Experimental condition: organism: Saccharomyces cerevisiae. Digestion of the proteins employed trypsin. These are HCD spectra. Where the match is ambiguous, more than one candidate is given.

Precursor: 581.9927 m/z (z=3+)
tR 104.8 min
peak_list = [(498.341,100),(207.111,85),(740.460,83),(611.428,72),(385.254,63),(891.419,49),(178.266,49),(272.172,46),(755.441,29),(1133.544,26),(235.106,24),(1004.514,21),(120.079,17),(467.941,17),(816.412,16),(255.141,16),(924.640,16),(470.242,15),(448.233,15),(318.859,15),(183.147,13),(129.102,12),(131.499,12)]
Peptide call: SFNVEKDAIELLIPR 99%
Modified residues: none
Calculated monoisotopic mass: 1742.9567 Da
Matched intensity: 78%
Backbone bonds with an ion: 7 of 14
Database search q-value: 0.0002
Labelled peaks: 120.08: immonium F; 207.11: a2; 235.11: b2; 255.14: y2-NH3; 272.17: y2; 385.25: y3; 498.34: y4; 611.43: y5; 740.46: y6; 755.44: y13(2+); 891.42: b8; 1004.51: b9; 1133.54: b10